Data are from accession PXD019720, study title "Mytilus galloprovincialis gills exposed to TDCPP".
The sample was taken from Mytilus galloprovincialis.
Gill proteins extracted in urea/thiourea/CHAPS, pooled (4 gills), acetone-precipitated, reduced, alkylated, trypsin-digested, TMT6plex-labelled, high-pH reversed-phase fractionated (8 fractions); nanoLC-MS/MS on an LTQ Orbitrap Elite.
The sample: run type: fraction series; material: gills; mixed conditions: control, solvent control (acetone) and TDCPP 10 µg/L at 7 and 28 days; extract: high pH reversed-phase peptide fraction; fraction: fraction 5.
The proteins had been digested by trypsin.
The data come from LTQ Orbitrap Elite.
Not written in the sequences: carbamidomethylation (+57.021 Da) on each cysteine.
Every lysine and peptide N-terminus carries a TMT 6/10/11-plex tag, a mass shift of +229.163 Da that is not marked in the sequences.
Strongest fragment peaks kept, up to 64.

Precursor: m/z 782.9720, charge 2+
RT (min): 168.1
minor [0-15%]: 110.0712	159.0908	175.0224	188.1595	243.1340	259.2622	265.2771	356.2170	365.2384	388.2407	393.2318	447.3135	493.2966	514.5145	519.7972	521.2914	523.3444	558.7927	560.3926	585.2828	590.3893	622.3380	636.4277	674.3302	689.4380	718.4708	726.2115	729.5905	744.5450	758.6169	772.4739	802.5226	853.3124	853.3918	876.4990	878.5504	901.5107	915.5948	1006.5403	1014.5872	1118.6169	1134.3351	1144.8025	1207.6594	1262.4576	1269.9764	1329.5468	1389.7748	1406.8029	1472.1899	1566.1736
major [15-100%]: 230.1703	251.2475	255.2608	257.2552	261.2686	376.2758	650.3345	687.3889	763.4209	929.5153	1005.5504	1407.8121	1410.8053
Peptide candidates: {"YQELLELAK": "confident, 99%"}
Mods: only the fixed ones
Formula: C67[13C]8H123N13[15N]2O20
Protein match: Spectrin beta chain (MGAL_10B079156, A0A8B6DFL6)
Position in protein: 830-838
Protein's organism: Mytilus galloprovincialis
Observed mass: 1563.929 Da
Residues the ladder does not order: none
Marked peaks: 230.1703 -> cleaved tag; 356.2170 -> int. ELL; 365.2384 -> a1; 376.2758 -> y1; 393.2318 -> b1; 447.3135 -> y2; 493.2966 -> a2; 521.2914 -> b2; 560.3926 -> y3; 622.3380 -> a3; 650.3345 -> b3; 689.4380 -> y4; 763.4209 -> b4; 802.5226 -> y5; 876.4990 -> b5; 915.5948 -> y6; 1005.5504 -> b6; 1118.6169 -> b7